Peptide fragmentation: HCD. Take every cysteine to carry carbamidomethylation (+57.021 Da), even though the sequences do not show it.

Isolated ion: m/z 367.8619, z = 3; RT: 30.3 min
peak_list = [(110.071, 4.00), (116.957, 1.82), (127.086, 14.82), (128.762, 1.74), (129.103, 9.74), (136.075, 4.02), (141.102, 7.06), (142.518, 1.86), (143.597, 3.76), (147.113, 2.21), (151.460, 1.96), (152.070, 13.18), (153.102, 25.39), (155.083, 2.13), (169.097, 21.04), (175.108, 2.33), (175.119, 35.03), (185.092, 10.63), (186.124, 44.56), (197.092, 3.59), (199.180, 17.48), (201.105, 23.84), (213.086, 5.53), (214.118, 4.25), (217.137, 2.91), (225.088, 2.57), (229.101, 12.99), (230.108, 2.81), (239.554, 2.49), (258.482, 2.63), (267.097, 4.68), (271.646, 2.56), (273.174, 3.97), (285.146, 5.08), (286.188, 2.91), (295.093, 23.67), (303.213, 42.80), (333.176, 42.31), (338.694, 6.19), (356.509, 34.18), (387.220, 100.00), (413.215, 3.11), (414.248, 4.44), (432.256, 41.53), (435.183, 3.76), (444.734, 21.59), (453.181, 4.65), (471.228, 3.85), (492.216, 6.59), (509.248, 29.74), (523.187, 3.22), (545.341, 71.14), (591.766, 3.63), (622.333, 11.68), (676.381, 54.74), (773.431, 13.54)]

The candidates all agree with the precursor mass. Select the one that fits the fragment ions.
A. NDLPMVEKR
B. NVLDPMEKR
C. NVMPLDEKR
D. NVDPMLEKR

D, sequence NVDPMLEKR.

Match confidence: confident
Fragment ions:
143.597	y2-NH3++
175.119	y1
185.092	int(DP-CO)
186.124	a2
197.092	b2-NH3
201.105	int(PM-CO)
213.086	int(DP)
214.118	b2
229.101	int(PM)
258.482	y6+++
273.174	y4++
286.188	y2-NH3
303.213	y2
338.694	y5++
387.220	y6++
414.248	y3-H2O
432.256	y3
444.734	y7++
471.228	int(PMLE)
545.341	y4
676.381	y5
773.431	y6